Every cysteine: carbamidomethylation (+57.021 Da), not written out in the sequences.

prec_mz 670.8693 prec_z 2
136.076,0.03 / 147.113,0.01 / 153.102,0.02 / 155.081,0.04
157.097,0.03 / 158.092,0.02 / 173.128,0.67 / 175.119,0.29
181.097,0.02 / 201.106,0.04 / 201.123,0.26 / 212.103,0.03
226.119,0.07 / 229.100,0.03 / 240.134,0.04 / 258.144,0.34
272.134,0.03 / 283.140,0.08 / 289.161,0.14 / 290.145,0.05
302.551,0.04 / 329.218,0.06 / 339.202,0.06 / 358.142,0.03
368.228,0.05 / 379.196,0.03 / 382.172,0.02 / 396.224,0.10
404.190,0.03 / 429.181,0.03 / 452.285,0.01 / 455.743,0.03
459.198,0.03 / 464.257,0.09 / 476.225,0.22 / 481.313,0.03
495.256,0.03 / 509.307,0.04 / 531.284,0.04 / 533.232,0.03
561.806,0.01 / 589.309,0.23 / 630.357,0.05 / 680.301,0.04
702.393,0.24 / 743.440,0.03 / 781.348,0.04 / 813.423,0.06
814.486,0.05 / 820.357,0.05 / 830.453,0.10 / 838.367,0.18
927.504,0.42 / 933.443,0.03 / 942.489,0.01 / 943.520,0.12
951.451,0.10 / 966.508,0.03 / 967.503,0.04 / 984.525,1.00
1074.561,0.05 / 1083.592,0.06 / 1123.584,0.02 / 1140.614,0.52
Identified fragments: 175.119 y(1) +R; 290.145 y(2) +D; 476.225 y(3) +W; 589.309 y(4) +I; 702.393 y(5) +L; 830.453 y(6) +Q; 927.504 y(7) +P; 464.257 y(7)++; 984.525 y(8) +G; 1083.592 y(9) +V; 1140.614 y(10) +G; 201.123 b(2) +SI; 258.144 b(3) +G; 158.092 y(1)-NH3; 272.134 y(2)-H2O; 459.198 y(3)-NH3; 813.423 y(6)-NH3; 455.743 y(7)-NH3++; 966.508 y(8)-H2O; 967.503 y(8)-NH3; 1123.584 y(10)-NH3; 561.806 y(10)-H2O++; 240.134 b(3)-H2O; 339.202 b(4)-H2O; 396.224 b(5)-H2O; 173.128 a(2); 155.081 int GP; 157.097 int GV; 226.119 int PQ; 283.140 int GPQ; 452.285 int PQLI
Peptide: SIGVGPQLIWDR (99%)
Modifications: none | Formula: C61H97N17O17 | Mass error: -0.6 ppm | Share of listed intensity explained: 77% | Bond coverage: 10 of 11 | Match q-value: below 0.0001 | Protein's organism: Cajanus cajan
Probable co-eluting peptide: LSTASAIASGTVLGTFEDNR, charge 3, m/z 670.68; its peaks: 289.161 y(2); 404.190 y(3); 533.232 y(4); 680.301 y(5); 781.348 y(6); 838.367 y(7); 951.451 y(8)

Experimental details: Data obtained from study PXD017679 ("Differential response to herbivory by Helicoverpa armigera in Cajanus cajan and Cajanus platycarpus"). Sample from Cajanus cajan. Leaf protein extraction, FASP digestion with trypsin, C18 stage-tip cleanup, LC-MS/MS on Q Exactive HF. The sample: material: leaf. For digestion, trypsin was used. For these measurements the instrument was Q Exactive HF.